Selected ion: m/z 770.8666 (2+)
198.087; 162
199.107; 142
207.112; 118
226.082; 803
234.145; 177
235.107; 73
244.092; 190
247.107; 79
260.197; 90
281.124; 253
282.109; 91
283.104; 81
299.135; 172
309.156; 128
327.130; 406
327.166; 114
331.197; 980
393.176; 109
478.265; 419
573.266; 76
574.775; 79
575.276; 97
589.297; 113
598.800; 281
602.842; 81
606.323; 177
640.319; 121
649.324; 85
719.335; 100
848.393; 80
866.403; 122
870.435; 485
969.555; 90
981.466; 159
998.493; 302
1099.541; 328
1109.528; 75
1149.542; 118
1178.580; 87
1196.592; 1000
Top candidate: (ac)-SNTPTQTYQFPSK - 0.99
Formula: C68H101N17O24 | Precursor mass error: -1.2 ppm | Intensity explained: 78% | Protein's organism: Chaetomium thermophilum | Precursor neutral mass: 1539.719 Da
Annotation:
internal TP	199.107
b_2-H2O	226.082
y_2	234.145
b_2	244.092
internal PTQ-H2O	309.156
b_3-H2O	327.130
internal PTQ	327.166
y_3	331.197
internal QTY	393.176
y_4	478.265
y_5-NH3	589.297
y_10^2+	598.800
y_5	606.323
y_11-H2O^2+	640.319
y_11^2+	649.324
internal PTQTYQ	719.335
y_7	870.435
y_8-NH3	981.466
y_8	998.493
y_9	1099.541
y_10-H2O	1178.580
y_10	1196.592

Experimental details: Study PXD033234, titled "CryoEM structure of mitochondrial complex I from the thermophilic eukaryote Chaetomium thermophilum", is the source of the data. Taxonomy: Thermochaetoides thermophila. Protease used: trypsin. Fragmentation: HCD; instrument: Orbitrap Fusion Lumos.